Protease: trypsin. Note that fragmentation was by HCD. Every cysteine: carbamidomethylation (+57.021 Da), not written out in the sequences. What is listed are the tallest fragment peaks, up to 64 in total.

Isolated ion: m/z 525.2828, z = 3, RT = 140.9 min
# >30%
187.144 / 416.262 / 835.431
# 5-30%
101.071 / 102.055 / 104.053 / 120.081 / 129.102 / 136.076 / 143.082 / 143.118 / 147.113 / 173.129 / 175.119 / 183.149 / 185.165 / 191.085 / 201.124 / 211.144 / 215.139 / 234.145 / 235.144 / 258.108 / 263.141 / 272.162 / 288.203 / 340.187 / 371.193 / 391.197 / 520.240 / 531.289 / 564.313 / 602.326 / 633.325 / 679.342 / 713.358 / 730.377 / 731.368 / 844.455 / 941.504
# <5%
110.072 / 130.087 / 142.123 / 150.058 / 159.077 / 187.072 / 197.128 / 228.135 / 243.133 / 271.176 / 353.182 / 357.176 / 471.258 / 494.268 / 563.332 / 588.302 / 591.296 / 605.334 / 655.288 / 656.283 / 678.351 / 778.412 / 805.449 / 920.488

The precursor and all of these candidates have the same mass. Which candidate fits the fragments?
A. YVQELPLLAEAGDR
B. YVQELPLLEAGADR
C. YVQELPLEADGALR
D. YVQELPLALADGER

C - YVQELPLEADGALR.

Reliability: very likely
Assignments:
imm. Q	101.071
imm. E	102.055
imm. Y	136.076
y1	175.119
a2	235.144
b2	263.141
y2-NH3	271.176
y2	288.203
ELP internal	340.187
QEL-H2O internal	353.182
VQE internal	357.176
QEL internal	371.193
b3	391.197
y4	416.262
y9 2+	471.258
b4	520.240
y5	531.289
y6	602.326
b5	633.325
b6-NH3	713.358
b6	730.377
y7	731.368
y8	844.455
y9	941.504